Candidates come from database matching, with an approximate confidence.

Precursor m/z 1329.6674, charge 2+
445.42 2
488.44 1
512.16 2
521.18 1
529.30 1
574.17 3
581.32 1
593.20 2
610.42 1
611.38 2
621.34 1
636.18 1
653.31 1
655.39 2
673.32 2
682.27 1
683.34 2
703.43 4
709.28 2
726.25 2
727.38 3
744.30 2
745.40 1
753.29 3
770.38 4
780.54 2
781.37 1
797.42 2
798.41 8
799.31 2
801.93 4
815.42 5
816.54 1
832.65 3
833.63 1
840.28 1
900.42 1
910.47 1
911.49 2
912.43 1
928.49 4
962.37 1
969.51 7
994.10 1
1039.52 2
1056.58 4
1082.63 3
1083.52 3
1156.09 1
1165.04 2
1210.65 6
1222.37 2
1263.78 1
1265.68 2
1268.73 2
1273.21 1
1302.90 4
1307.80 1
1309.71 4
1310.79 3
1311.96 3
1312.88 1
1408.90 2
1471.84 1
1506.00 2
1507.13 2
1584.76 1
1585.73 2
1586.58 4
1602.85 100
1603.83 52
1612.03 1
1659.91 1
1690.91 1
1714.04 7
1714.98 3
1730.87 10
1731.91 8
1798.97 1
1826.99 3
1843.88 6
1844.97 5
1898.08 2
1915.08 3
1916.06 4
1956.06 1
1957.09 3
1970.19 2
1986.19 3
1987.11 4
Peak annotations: 574.17 -> b5, 655.39 -> b6-H2O, 703.43 -> y6, 727.38 -> b7-NH3, 744.30 -> b7, 745.40 -> b7 iso1, 797.42 -> b8-H2O, 798.41 -> b8-NH3, 799.31 -> b8-NH3 iso1, 801.93 -> y14++, 928.49 -> b9, 969.51 -> y8, 1039.52 -> b10-NH3, 1056.58 -> b10, 1082.63 -> y9, 1210.65 -> y10, 1222.37 -> y22++, 1309.71 -> y11, 1310.79 -> y11 iso1, 1408.90 -> y12, 1602.85 -> y14, 1603.83 -> y14 iso1, 1714.04 -> y15-NH3, 1714.98 -> y15-NH3 iso1, 1730.87 -> y15, 1731.91 -> y15 iso1, 1843.88 -> y16, 1844.97 -> y16 iso1, 1898.08 -> y17-NH3, 1915.08 -> y17, 1916.06 -> y17 iso1, 1956.06 -> b18, 1986.19 -> y18, 1987.11 -> y18 iso1
Candidates, best first:
  [Carbamidomethyl]-GTDNEVAALQPPVVQLHEGNPYPR, probability 45%
  GTD[Carbamidomethyl]NEVAALQPPVVQLHEGNPYPR, probability 15%
The site of the modification is ambiguous.

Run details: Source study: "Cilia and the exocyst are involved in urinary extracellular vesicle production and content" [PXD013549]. Taxon: Canis lupus familiaris. Sample conditions: strain: MDCK; material: extracellular vesicles from conditioned medium; medium: MEM with 5% exosome-depleted FBS; extract: ultracentrifugation pellet, tryptic digest. Cleavage enzyme: trypsin. Instrument of acquisition: LTQ Orbitrap Elite. Fragments were measured at unit resolution, so match them within 0.5 m/z.